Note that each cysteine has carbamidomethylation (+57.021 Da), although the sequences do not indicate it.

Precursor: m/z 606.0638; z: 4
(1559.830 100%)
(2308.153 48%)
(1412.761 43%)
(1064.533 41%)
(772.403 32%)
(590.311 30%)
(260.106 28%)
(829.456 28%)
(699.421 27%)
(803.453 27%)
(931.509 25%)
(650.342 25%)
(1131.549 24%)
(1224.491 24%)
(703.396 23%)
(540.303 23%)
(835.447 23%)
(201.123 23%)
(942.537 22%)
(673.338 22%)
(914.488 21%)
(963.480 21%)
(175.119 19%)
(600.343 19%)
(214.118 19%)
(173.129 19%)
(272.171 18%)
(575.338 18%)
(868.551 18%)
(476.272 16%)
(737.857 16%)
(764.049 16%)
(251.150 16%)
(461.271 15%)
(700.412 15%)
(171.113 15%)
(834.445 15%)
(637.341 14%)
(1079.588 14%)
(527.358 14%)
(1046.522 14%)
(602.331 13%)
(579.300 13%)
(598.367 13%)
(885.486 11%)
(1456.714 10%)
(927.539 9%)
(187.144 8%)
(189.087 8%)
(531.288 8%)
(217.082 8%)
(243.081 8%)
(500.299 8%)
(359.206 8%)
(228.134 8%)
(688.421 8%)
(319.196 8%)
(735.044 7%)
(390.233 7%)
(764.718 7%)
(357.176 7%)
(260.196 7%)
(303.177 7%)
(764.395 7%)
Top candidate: LSEGDLHLIEHLTEMLEAATAK
Estimated probability: 99%
Error: +0.2 ppm; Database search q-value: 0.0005; Protein match: BSD domain-containing protein (NEMVEDRAFT_v1g238228, A7RH50); Location: 507-528; Taxon: Nematostella vectensis; Residues the ladder does not order: G4-H7, L8-L12, T20-K22
Interpreted peaks:
y3 319.196
y4 390.233
y5 461.271
y6 590.311
y7 703.396
y8 834.445
y9 963.480
y10 1064.533
y15++ 835.447
y19++ 1046.522
y21 2308.153
b2 201.123
a2 173.129

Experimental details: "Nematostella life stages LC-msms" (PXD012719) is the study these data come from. Organism of origin: Nematostella vectensis. Protein digestion was performed with trypsin. Measurements were performed with Q Exactive as the instrument. The software merged each recognised isotope cluster into one peak at charge 1.